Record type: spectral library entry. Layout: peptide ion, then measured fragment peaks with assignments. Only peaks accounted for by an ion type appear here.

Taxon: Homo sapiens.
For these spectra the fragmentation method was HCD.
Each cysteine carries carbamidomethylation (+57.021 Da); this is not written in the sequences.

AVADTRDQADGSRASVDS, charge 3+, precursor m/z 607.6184
143.118  58 <a(2)>
171.113  24 <b(2)>
203.067  3 <y(2)-H2O>
221.077  5 <y(2)>
682.318  3 <y(13)++>
723.837  2 <y(14)-H2O++>
732.838  48 <y(14)++>
778.370  13 <y(8)>
790.350  17 <y(15)++>
800.892  4 <b(16)++>
816.866  10 <y(16)-H2O++>
825.871  100 <y(16)++>
858.400  12 <b(17)++>
875.403  4 <y(17)++>
893.396  4 <y(9)>
964.440  1 <y(10)>
1092.490  2 <y(11)>
ID confidence: secure

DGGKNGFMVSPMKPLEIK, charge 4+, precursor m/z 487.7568
104.053  44 <imm. M>
120.081  100 <imm. F>
129.102  89 <y(1)-H2O>
130.086  20 <y(1)-NH3>
147.113  39 <y(1)>
187.108  13 <internal-VS>
260.197  32 <y(2)>
340.187  11 <internal-PLE>
357.196  12 <internal-PMK>
478.287  66 <y(8)++>
521.802  54 <y(9)++>
529.237  15 <b(6)>
571.334  14 <y(10)++>
599.376  42 <y(5)>
636.857  15 <y(11)++>
659.281  11 <b(7)-NH3>
676.307  25 <b(7)>
727.468  22 <y(6)>
807.344  11 <b(8)>
858.512  18 <y(7)>
955.569  24 <y(8)>
1042.593  14 <y(9)>
ID confidence: secure